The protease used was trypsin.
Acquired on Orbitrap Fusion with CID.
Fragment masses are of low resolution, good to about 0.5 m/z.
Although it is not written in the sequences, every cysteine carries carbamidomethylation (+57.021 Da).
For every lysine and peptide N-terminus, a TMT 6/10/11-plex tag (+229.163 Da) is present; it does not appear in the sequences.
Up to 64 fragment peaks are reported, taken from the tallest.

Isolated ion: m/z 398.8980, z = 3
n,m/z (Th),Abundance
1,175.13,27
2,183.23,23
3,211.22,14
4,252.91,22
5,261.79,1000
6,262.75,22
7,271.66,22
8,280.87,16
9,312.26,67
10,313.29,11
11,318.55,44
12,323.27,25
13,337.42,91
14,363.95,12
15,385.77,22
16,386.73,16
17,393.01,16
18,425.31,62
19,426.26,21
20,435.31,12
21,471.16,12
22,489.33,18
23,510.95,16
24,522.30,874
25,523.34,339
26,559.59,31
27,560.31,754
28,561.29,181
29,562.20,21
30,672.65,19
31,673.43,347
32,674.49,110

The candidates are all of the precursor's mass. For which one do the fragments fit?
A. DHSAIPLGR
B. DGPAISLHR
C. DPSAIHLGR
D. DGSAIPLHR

D

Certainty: near certain, 99%
Fragment ions:
mz,ion
175.13,y1
261.79,y4(2+)
271.66,b4-H2O(2+)
312.26,y2
337.42,b5(2+)
385.77,b6(2+)
425.31,y3
426.26,y3+i
489.33,b3
522.30,y4
523.34,y4+i
560.31,b4
561.29,b4+i
673.43,b5
674.49,b5+i